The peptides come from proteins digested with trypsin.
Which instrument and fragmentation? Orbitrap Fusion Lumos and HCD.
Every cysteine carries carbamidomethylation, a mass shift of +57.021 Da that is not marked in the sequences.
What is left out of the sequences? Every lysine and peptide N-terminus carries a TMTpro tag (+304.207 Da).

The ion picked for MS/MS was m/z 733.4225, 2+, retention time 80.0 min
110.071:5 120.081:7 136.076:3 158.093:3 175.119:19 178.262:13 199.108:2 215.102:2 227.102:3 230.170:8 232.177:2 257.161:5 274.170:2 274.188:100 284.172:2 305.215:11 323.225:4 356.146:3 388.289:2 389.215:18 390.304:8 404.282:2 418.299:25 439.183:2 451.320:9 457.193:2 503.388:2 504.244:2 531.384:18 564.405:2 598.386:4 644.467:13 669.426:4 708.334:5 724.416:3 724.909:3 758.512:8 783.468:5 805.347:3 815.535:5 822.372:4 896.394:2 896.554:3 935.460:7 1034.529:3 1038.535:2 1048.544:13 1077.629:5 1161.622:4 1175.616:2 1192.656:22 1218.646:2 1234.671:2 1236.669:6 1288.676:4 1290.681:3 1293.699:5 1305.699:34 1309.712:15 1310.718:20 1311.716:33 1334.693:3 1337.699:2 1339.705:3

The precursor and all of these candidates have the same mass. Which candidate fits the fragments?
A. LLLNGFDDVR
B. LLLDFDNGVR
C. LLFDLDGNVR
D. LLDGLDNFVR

A, LLLNGFDDVR. The matched b and y ions number 15 for A, 9 for B, 7 for C and 7 for D.

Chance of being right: 99%
What each peak is: F immonium at 120.08; y1-NH3 at 158.09; y1 at 175.12; internal DV at 215.10; y2-NH3 at 257.16; y2 at 274.19; cleaved tag at 305.22; y3 at 389.22; a1 at 390.30; b1 at 418.30; a2 at 503.39; y4 at 504.24; b2 at 531.38; b3 at 644.47; y6 at 708.33; prec-H2O²⁺ at 724.42; prec-NH3²⁺ at 724.91; b4 at 758.51; y7-NH3 at 805.35; b5 at 815.54; y7 at 822.37; y8 at 935.46; y9 at 1048.54; b7 at 1077.63; b8 at 1192.66